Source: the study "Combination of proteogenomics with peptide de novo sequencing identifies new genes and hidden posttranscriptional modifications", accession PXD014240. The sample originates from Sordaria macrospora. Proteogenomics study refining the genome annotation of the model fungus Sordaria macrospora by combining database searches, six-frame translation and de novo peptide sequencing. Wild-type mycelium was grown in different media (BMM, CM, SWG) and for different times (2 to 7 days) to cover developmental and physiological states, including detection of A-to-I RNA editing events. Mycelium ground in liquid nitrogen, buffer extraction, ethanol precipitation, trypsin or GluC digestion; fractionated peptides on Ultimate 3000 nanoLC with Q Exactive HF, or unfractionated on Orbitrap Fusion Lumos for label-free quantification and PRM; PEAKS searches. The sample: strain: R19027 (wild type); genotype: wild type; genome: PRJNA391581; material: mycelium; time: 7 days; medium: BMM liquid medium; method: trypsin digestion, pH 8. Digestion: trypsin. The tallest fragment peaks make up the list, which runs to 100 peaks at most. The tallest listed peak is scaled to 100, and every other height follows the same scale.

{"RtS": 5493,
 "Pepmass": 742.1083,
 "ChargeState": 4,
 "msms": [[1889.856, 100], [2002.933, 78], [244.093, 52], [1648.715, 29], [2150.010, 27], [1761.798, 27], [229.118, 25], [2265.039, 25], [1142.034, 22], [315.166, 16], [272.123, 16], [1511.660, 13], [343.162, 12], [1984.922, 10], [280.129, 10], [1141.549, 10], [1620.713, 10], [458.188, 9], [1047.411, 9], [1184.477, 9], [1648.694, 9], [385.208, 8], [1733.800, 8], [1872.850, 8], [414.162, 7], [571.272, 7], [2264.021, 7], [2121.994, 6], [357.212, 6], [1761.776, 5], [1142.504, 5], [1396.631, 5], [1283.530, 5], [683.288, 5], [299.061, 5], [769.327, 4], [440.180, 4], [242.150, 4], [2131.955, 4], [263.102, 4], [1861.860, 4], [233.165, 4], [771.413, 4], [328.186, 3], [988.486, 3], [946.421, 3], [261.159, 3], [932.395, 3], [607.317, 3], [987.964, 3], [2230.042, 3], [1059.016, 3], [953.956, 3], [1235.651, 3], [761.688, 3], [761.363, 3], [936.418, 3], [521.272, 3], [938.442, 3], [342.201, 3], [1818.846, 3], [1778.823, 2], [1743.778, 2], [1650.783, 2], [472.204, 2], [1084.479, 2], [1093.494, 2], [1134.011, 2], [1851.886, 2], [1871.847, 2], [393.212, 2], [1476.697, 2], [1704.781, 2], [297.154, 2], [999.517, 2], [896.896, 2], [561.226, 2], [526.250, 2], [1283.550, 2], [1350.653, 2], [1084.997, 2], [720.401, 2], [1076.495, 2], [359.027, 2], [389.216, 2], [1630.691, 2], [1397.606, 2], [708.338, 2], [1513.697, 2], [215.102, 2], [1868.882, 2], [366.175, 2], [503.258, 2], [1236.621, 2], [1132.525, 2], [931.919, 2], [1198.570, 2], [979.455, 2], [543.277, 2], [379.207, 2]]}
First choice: DAGVDIIPSNDFAHYDHVLDHIQLFN, very high
PTMs: none | Elemental formula: C134H193N35O42 | Precursor mass error: -0.0 ppm | Explained intensity: 30% | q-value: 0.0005 | Cleavage: one end was not made by the enzyme
Annotated peaks: b3 (244.093); y2-NH3 (263.102); internal GVD (272.123); y2 (280.129); a4 (315.166); internal VDI (328.186); internal DII (342.201); b4 (343.162); internal LDH (366.175); internal HIQ (379.207); internal GVDI (385.208); internal QLF (389.216); y3 (393.212); internal PSND (414.162); b5-H2O (440.180); b5 (458.188); y4-H2O (503.258); y4 (521.272); a6 (543.277); internal PSNDF (561.226); b6 (571.272); y19+++ (761.363); y6 (771.413); y8 (999.517); y18-NH3++ (1084.479); y19-H2O++ (1132.525); y19++ (1141.549); y10 (1235.651); y13 (1650.783); y15-NH3 (1851.886); y15 (1868.882); y19-H2O (2264.021); y19-NH3 (2265.039)